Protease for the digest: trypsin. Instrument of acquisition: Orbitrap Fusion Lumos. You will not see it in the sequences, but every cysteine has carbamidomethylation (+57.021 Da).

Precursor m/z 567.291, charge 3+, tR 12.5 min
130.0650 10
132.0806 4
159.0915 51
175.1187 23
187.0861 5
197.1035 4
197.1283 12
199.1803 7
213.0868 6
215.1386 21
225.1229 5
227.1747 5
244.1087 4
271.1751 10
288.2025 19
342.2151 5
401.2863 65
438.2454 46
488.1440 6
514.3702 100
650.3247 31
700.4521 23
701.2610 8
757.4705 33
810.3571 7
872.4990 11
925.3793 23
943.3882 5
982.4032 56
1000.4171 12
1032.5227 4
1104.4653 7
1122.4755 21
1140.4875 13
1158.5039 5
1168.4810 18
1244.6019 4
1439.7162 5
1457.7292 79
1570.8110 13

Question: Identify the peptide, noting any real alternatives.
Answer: ELGRPDCDGWLLLR
Estimated confidence: 0.99

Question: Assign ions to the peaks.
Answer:
  159.0915 W immonium
  175.1187 y1
  199.1803 int(LL-CO)
  213.0868 int(PD)
  215.1386 a2
  225.1229 b2-H2O
  227.1747 int(LL)
  244.1087 int(GW)
  271.1751 y2-NH3
  288.2025 y2
  342.2151 y5-NH3^2
  401.2863 y3
  438.2454 b4-H2O
  488.1440 int(PDCD)
  514.3702 y4
  650.3247 b6-H2O
  700.4521 y5
  757.4705 y6
  810.3571 b7-H2O
  872.4990 y7
  925.3793 b8-H2O
  943.3882 b8
  982.4032 b9-H2O
  1000.4171 b9
  1032.5227 y8
  1168.4810 b10-H2O
  1244.6019 y10
  1439.7162 y12-H2O
  1457.7292 y12
  1570.8110 y13

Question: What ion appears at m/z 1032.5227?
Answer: For m/z 1032.5227, the assignment is y8: the last 8 residues (CDGWLLLR), charge 1+.

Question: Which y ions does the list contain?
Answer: y1, y2, y3, y4, y5, y6, y7, y8, y10, y12 and y13.

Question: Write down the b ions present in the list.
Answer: b8 and b9.